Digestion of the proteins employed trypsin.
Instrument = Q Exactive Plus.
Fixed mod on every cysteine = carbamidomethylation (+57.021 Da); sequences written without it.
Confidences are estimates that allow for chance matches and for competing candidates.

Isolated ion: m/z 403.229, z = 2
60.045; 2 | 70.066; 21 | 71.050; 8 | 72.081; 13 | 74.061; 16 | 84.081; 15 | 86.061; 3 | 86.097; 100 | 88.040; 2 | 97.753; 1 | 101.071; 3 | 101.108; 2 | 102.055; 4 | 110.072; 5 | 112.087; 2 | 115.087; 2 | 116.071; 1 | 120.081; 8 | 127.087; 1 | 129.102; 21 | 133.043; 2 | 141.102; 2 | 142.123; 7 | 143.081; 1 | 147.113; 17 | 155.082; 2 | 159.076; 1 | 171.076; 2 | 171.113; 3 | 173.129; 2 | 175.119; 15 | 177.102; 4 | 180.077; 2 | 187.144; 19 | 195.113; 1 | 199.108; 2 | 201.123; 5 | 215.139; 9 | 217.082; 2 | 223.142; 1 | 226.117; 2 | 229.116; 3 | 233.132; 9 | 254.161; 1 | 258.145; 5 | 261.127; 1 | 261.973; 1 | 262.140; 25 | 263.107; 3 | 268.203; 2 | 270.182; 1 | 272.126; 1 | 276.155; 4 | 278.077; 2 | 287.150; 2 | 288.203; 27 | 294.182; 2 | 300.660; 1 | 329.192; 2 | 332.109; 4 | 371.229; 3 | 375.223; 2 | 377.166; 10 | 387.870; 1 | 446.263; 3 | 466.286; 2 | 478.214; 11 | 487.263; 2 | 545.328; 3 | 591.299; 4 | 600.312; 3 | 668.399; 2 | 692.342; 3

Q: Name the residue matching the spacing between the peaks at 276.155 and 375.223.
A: The observed gap, 99.068, agrees with the residue mass of valine (V), 99.068.

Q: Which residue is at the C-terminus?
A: Lysine, i.e. K.

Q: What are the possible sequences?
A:
  M(ox)IVAVEK | confident, 98%

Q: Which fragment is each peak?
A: L/I immonium at 86.10, y(1)-H2O at 129.10, y(1) at 147.11, K-NH3 immonium at 84.08, V immonium at 72.08, a(2) at 233.13, y(2)-H2O at 258.15, y(2) at 276.16, E immonium at 102.06, prec-CH4SO++ at 371.23, y(5) at 545.33, y(4) at 446.26, y(3) at 375.22, K immonium at 101.11, b(2) at 261.13, internal-VAV at 270.18

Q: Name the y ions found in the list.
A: y1, y2, y3, y4 and y5.

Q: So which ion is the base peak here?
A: m/z 86.097 is assigned as L/I immonium, that is, the immonium ion of leucine or isoleucine.

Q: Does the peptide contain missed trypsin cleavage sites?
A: The peptide contains none.

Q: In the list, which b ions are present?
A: b2.